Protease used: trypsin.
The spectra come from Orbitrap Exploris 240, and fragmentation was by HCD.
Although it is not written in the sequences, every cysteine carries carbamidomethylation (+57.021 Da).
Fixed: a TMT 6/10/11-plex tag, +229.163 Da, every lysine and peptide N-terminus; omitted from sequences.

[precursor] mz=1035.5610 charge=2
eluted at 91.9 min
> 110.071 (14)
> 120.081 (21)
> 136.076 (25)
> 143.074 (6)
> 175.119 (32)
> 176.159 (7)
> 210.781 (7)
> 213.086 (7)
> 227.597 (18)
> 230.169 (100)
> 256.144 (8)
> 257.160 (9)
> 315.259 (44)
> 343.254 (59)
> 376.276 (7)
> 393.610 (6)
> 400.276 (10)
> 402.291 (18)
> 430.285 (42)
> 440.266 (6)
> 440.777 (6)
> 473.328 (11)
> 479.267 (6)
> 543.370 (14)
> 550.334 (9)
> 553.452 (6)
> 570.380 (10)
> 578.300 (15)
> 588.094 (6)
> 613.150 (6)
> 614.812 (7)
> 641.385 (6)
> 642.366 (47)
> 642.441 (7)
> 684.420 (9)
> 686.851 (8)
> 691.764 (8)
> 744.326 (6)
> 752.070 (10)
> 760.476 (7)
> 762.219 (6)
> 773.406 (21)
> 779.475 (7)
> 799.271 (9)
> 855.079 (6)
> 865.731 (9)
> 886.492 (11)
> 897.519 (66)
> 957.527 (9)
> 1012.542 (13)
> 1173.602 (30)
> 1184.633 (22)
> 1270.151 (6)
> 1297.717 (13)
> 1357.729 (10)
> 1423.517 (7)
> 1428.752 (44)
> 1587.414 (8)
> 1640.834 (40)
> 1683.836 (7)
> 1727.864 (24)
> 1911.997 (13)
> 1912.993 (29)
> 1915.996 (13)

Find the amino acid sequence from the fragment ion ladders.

The neutral mass of the precursor (m/z 1035.5610, 2+) is 2069.107 Da.

y series, C-terminal residue first, counted from water plus a proton (19.018):
y1 175.119: +156.101 = R
y ion 550.334: +375.215 = unidentified residues
y ion 897.519: +347.185 = unidentified residues
y ion 1012.542: +115.023 = D
y ion 1184.633: +172.091 = a gap that fits A + T (order open)
y ion 1297.717: +113.084 = L/I
y ion 1428.752: +131.035 = M
y ion 1640.834: +212.082 = a gap that fits D + P (order open)
y ion 1727.864: +87.030 = S
Between the last y ion and the whole peptide (MH+): 342.25 = L/I with the terminal +229.16

b ladder (N-terminus first), start = proton (1.007):
b1 343.254: +342.247 = L/I with the terminal +229.16
b2 430.285: +87.031 = S
b4 642.366: +212.081 = a gap that fits D + P (order open)
b5 773.406: +131.040 = M
b6 886.492: +113.086 = L/I
b7 957.527: +71.035 = A
b9 1173.602: +216.075 = a gap that fits D + T, or E + S (order open)
b11 1357.729: +184.127 = a gap that fits A + L/I (order open)
b13 1683.836: +326.107 = a mass that would fit Y + Y
From: last b ion; to: whole peptide (MH+ - H2O); difference: 368.27 = unidentified residues

The complement of y 1012.542 lies 101.05 from b 957.527: T
The complement of y 550.334 lies 163.06 from b 1357.729: Y
The complement of y 550.334 lies 163.05 from b 1683.836: Y
The complement of y 175.119 lies 212.17 from b 1683.836: a gap that fits L/I + V (order open)

The steps fix LS[gap 212.081]MLATD[gap 184.127]YY[gap 212.17]R, where a mass stands for residues that they leave open. L = Leu or Ile.

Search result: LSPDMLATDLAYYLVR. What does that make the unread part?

PD weighs 212.080, for the gap of 212.081.
LA weighs 184.121, for the gap of 184.127.
LV weighs 212.152, for the gap of 212.17.
Total: 2069.107 Da calculated, 2069.107 Da from the precursor.

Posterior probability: 99%
Fragment assignments: 136.076 Imm-Y, 175.119 y1, 213.086 int. PD, 230.169 tag ion, 257.160 y2-NH3, 315.259 a1, 343.254 b1, 402.291 a2, 430.285 b2, 550.334 y4, 642.366 b4, 773.406 b5, 886.492 b6, 897.519 y7, 957.527 b7, 1012.542 y8, 1173.602 b9, 1184.633 y10, 1297.717 y11, 1357.729 b11, 1428.752 y12, 1640.834 y14, 1683.836 b13, 1727.864 y15